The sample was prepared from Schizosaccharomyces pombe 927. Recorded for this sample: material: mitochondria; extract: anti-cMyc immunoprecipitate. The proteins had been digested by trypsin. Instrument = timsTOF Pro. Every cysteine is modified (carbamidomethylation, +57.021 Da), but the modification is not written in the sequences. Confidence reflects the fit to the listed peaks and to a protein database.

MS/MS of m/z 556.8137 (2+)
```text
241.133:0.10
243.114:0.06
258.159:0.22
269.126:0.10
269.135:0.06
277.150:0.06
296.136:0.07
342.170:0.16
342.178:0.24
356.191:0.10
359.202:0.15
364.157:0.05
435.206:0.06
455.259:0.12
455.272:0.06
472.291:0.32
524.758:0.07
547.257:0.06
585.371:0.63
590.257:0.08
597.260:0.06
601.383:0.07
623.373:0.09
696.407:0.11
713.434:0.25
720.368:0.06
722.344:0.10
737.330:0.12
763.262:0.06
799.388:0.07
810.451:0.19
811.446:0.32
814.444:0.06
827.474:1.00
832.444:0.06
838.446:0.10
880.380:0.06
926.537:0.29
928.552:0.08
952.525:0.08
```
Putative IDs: {"WVNQLLPSR": "99%"}
Mods: none | Theoretical neutral mass: 1111.6138 Da | Precursor mass error: -0.9 ppm | Share of listed intensity explained: 61% | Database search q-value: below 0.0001 | Protein: Small ribosomal subunit protein uS8A (rps2201, P0CT58) | Location: 89-97 | Organism: Schizosaccharomyces pombe
What each peak is:
m/z 258.159: a2
m/z 342.178: y3-NH3
m/z 356.191: int NQL
m/z 359.202: y3
m/z 455.259: y4-NH3
m/z 472.291: y4
m/z 585.371: y5
m/z 696.407: y6-NH3
m/z 713.434: y6
m/z 810.451: y7-NH3
m/z 827.474: y7
m/z 926.537: y8